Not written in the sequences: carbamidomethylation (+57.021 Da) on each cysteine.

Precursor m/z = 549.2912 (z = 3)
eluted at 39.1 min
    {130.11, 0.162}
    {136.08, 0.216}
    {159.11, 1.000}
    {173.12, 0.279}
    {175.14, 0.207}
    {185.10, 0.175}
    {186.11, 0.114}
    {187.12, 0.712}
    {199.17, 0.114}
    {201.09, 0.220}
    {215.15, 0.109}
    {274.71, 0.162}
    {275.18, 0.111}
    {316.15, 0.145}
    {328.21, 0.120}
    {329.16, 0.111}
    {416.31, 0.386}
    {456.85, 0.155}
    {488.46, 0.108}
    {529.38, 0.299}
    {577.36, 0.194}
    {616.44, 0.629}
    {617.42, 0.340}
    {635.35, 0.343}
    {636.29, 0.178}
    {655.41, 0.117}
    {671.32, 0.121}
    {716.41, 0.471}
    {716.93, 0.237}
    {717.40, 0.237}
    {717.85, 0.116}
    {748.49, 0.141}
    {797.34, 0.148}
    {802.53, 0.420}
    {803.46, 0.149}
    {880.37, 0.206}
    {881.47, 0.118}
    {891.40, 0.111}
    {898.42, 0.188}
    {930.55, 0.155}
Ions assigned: 159.11 is Imm-W | 187.12 is b2+ | 616.44 is y5+ | 716.41 is b7+ | 802.53 is y6+ | 416.31 is y3+ | 617.42 is y5+ isotope | 529.38 is y4+ | 175.14 is y1+ | 930.55 is y7+ | 456.85 is y7-H2O++ | 803.46 is y6+ isotope
Top candidate: SVIDTAEQWSILQR
How sure: confident
Explained intensity: 52% | Bonds covered: 7 of 13 | Protein match: Uncharacterized protein (Nmar_1475, A9A4R7) | Position in protein: 560-573 | Neutral mass: 1644.852 Da

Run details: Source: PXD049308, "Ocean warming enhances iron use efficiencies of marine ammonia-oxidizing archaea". Sampled organism(s): Nitrosopumilus maritimus SCM1. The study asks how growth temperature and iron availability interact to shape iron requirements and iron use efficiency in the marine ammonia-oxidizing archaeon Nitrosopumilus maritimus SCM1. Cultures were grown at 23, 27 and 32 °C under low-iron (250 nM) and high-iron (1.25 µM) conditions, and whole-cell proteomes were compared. Experimental condition: strain: SCM1; material: whole cells; medium: trace metal clean medium with 1 mM ammonia. Digest: trypsin. Run on Orbitrap Fusion. Fragment m/z values are accurate only to about 0.5.